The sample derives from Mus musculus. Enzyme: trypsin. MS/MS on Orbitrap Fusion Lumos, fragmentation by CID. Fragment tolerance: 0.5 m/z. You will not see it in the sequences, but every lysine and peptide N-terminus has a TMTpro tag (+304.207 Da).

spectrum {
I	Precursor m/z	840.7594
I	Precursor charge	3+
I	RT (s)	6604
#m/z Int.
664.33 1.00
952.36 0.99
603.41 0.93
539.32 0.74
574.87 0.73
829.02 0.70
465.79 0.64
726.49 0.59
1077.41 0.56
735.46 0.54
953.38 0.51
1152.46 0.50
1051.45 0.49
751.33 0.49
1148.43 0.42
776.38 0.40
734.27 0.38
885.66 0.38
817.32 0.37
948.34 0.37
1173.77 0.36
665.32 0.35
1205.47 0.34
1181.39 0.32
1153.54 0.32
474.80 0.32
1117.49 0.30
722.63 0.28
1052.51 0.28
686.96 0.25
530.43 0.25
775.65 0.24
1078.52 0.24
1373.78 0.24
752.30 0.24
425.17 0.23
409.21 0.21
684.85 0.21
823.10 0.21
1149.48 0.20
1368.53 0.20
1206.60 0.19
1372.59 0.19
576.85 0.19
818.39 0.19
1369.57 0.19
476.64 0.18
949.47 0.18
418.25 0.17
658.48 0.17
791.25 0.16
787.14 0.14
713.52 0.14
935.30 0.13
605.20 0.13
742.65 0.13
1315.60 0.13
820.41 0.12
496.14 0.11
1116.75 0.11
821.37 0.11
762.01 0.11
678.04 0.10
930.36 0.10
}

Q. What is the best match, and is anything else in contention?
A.
1. GNEETLEAGYTVNSSPAAHIR [confident, 99%]

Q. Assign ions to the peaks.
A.
mz,ion
418.25,b5^2
425.17,y3
476.64,y9^2
496.14,y4
576.85,y11^2
605.20,b3
658.48,y12^2
664.33,y6
665.32,y6 isotope
684.85,b10^2
686.96,y13^2
722.63,y14^2
734.27,b4
735.46,b11^2
751.33,y7
752.30,y7 isotope
787.14,y15^2
817.32,b5-H2O
818.39,b5-H2O isotope
820.41,y8-H2O
885.66,b14^2
930.36,b6-H2O
948.34,b6
949.47,b6 isotope
952.36,y9
953.38,y9 isotope
1051.45,y10
1052.51,y10 isotope
1077.41,b7
1078.52,b7 isotope
1117.49,b19^2
1148.43,b8
1149.48,b8 isotope
1152.46,y11
1153.54,y11 isotope
1173.77,b20^2
1205.47,b9
1206.60,b9 isotope
1315.60,y12
1368.53,b10
1369.57,b10 isotope
1372.59,y13

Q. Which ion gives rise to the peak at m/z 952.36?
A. m/z 952.36 represents y9, namely the last 9 residues (NSSPAAHIR), charge 1+.

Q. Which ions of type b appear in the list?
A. b3, b4, b5, b6, b7, b8, b9, b10, b11, b14, b19 and b20.